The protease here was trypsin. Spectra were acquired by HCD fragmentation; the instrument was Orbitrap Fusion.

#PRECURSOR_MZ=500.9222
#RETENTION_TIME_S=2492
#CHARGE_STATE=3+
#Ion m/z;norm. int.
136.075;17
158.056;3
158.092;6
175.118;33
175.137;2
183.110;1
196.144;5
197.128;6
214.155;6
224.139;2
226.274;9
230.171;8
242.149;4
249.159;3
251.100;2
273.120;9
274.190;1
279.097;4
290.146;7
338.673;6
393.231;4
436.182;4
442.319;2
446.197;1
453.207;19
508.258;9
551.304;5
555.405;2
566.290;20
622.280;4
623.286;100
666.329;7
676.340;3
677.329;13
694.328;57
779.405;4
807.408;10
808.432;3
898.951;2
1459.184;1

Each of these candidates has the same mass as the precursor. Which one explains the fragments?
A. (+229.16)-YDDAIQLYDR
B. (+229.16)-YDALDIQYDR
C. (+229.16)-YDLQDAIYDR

A fits best.

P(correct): 0.99
Annotated peaks: imm Y at 136.075, y1-NH3 at 158.092, y1 at 175.118, internal-IQ-CO at 214.155, cleaved tag at 230.171, internal-IQ at 242.149, internal-YD-CO at 251.100, y2-NH3 at 273.120, internal-YD at 279.097, y2 at 290.146, y5-H2O++ at 338.673, b1 at 393.231, y3-NH3 at 436.182, y3 at 453.207, b2 at 508.258, y4 at 566.290, b3 at 623.286, a4 at 666.329, y5-H2O at 676.340, y5-NH3 at 677.329, b4 at 694.328, b5 at 807.408